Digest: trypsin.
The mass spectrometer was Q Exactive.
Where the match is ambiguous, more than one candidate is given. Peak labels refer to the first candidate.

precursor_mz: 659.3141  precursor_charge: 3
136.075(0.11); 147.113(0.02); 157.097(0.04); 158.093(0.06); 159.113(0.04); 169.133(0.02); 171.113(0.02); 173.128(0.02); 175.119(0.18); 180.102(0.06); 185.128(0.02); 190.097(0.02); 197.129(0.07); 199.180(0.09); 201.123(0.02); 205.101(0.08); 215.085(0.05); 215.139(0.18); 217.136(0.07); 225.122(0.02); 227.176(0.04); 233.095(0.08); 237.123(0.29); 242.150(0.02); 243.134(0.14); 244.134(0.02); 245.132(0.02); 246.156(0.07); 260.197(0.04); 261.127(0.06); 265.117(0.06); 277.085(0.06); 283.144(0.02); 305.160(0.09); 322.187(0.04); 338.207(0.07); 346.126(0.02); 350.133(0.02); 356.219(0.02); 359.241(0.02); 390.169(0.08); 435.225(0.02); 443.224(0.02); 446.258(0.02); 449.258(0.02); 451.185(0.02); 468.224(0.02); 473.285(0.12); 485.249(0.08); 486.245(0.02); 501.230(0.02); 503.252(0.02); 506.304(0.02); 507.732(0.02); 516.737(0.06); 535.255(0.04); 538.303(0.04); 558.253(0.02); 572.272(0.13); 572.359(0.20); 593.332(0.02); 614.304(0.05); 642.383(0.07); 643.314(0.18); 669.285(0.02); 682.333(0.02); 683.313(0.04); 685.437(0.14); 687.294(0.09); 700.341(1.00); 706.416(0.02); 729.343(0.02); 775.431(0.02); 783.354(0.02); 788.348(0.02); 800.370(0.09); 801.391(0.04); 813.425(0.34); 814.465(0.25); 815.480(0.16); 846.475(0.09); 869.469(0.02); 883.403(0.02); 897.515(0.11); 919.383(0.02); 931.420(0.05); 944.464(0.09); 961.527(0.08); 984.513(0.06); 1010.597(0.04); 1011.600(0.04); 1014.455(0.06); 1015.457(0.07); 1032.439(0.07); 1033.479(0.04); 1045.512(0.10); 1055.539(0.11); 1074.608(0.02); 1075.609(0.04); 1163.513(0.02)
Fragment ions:
175.119 y(1) +R
322.187 y(2) +F
485.249 y(3) +Y
643.314 y(5) +AS
700.341 y(6) +G
813.425 y(7) +L
944.464 y(8) +M
1045.512 y(9) +T
443.224 b(4)
558.253 b(5) +D
687.294 b(6) +E
800.370 b(7) +I
931.420 b(8) +M
516.737 b(9)^2 +T
1163.513 b(10) +M
158.093 y(1)-17
305.160 y(2)-17
468.224 y(3)-17
682.333 y(6)-18
683.313 y(6)-17
669.285 b(6)-18
783.354 b(7)-17
1014.455 b(9)-18
507.732 b(9)-18^2
171.113 internal-LG
205.101 internal-MT-28
215.085 internal-MT-18
215.139 internal-EI-28
217.136 internal-IM-28
225.122 internal-EI-18
233.095 internal-MT
242.150 internal-LGA
243.134 internal-EI
245.132 internal-IM
501.230 internal-KQDE
136.075 immonium Y
1015.457 b(9)-18 13C
Candidate: ADKQDEIMTMLGASYFR, near certain, 99%
Molecular formula: C85H134N22O28S2
Calculated mass: 1974.9179 Da
Mass error: +1.3 ppm
Intensity explained: 51%
Bond coverage: 12 of 16
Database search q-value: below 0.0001
Neutral mass: 1974.920 Da
Order not shown by the fragments: A1-Q4, A13-S14